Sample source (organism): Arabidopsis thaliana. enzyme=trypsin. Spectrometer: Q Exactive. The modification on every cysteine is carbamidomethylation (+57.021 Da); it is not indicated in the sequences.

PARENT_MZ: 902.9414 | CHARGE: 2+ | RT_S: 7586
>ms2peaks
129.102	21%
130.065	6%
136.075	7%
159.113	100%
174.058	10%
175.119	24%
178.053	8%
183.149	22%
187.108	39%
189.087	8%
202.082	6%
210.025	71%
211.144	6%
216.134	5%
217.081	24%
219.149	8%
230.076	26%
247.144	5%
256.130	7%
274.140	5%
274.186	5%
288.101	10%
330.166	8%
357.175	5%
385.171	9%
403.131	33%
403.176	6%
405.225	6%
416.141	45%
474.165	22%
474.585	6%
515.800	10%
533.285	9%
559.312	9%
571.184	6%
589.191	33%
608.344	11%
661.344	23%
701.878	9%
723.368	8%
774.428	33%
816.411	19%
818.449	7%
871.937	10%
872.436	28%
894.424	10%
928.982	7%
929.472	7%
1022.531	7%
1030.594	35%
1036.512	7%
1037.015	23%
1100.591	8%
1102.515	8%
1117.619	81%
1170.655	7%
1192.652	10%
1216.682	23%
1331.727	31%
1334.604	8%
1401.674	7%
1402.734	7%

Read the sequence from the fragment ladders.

Charge 2+ and m/z 902.9414 put the neutral mass of the precursor at 1803.868 Da.

Reading from the C-terminal end, the y series starts at water plus a proton (19.018):
y1 175.119: +156.101 = R
y2 274.186: +99.067 = V
y3 405.225: +131.039 = M
y4 533.285: +128.060 = Q
y5 661.344: +128.059 = Q
y6 774.428: +113.084 = L/I
y8 1030.594: +256.166 = a gap, perhaps K + Q
y9 1117.619: +87.025 = S
y10 1216.682: +99.063 = V
y12 1402.734: +186.052 = a gap, perhaps A + D, or E + G
From the last y ion to the whole peptide (MH+): 402.14 = residues not identified by this step

The b series is read from the N-terminus and starts from a proton (1.007):
b1 174.058: +173.051 = M with the terminal +42.01
b2 288.101: +114.043 = N
b3 403.131: +115.030 = D
b4 474.165: +71.034 = A
b5 589.191: +115.026 = D

These steps get as far as (+42.01)-MNDADVS[gap 256.166]LQQMVR, leaving the gaps open. Any L could be I.

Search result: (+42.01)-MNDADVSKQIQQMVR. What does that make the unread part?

256.166 Da is KQ, whose residues add up to 256.154.
Peptide mass: 1803.861 Da (calculated).

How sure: very high, 99%
Ion assignments: int VS-CO = 159.11; b1 = 174.06; y1 = 175.12; int VS = 187.11; int ND-CO = 202.08; int SK = 216.13; int ND = 230.08; y2 = 274.19; b2 = 288.10; b3 = 403.13; y3 = 405.23; int NDAD = 416.14; b4 = 474.17; y8++ = 515.80; y4 = 533.29; y9++ = 559.31; b5-H2O = 571.18; b5 = 589.19; y5 = 661.34; y12++ = 701.88; y6 = 774.43; y14++ = 816.41; p-NH3++ = 894.42; y8 = 1030.59; y9-NH3 = 1100.59; y9 = 1117.62; y10 = 1216.68; y12 = 1402.73